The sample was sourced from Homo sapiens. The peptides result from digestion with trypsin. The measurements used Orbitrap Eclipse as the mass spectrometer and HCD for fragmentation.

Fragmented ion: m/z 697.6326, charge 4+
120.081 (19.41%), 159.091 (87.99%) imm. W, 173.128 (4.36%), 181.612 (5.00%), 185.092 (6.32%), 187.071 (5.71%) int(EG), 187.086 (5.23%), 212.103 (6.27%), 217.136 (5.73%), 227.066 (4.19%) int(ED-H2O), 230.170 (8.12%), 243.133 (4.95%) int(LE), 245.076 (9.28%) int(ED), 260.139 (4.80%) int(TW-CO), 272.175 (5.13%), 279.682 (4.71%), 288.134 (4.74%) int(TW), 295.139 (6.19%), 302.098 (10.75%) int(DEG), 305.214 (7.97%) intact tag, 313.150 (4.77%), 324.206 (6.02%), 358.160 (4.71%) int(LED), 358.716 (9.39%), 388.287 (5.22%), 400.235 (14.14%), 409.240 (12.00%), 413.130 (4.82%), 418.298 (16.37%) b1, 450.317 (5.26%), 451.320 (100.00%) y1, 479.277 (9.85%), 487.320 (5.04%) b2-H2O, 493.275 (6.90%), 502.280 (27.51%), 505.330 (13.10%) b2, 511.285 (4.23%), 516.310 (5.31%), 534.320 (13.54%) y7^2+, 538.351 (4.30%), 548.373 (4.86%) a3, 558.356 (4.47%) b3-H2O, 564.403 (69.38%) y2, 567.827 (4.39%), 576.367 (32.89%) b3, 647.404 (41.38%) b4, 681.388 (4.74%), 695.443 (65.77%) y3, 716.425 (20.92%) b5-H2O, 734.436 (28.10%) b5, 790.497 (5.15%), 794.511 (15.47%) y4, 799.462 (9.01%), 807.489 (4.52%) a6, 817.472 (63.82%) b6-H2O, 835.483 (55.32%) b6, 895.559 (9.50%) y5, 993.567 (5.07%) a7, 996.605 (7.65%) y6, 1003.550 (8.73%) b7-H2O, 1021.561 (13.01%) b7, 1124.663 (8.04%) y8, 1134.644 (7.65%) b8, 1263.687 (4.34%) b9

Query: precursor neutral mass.
Using (m/z − 1.00728) × 4, the mass is 2786.501 Da.

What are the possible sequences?
[+304.2071]-LSAASTWLEDEGVGATTVMLK[+304.2071] (confidence 99%)

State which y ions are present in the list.
y1, y2, y3, y4, y5, y6, y7 and y8.

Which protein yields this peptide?
Hypoxia up-regulated protein 1 (HYOU1, Q9Y4L1), residues 775 to 795.

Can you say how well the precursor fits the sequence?
m/z calculated: 697.6328. Resulting error: -0.3 ppm.

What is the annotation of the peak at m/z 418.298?
The peak at m/z 418.298 is the ion b1, which here means the first residue (L), charge 1+.